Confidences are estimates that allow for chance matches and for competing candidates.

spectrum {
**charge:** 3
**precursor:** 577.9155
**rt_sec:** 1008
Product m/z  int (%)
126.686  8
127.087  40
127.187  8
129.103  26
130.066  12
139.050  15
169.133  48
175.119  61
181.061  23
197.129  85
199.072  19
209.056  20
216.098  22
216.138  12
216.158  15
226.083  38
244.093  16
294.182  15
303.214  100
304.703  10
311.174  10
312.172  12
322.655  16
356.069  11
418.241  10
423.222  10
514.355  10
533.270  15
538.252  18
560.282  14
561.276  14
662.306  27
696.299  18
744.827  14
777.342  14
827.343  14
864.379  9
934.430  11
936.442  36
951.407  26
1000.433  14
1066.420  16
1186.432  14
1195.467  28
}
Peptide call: ENPPVEDSSDEDDKR (secure, 99%)
Modifications: none; Chemical formula: C68H106N20O33; Mass error: +0.9 ppm; Share of listed intensity explained: 62%; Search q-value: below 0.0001; Protein: Dolichyl-diphosphooligosaccharide--protein glycosyltransferase subunit STT3B (STT3B, Q8TCJ2); Residues: 491-505; Organism: Homo sapiens; Precursor neutral mass: 1730.725 Da; Residues the ladder does not order: E1-N2, P4-V5
Matched peaks: {"303.214": "y2", "197.129": "int(PV)", "175.119": "y1", "169.133": "int(PV-CO)", "226.083": "b2-H2O", "1195.467": "y10", "662.306": "y5", "951.407": "y8", "216.098": "a2", "696.299": "y12++", "538.252": "int(PPVED)", "244.093": "b2", "1066.420": "y9", "322.655": "y5-H2O++", "533.270": "y4", "294.182": "int(PPV)", "777.342": "y6", "744.827": "y13++", "418.241": "y3", "423.222": "int(PPVE)", "864.379": "y7"}

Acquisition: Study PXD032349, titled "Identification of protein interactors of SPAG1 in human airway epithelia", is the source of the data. Sample origin: Homo sapiens. Digestion of the proteins employed trypsin. Spectra from Q Exactive HF, fragmentation method HCD.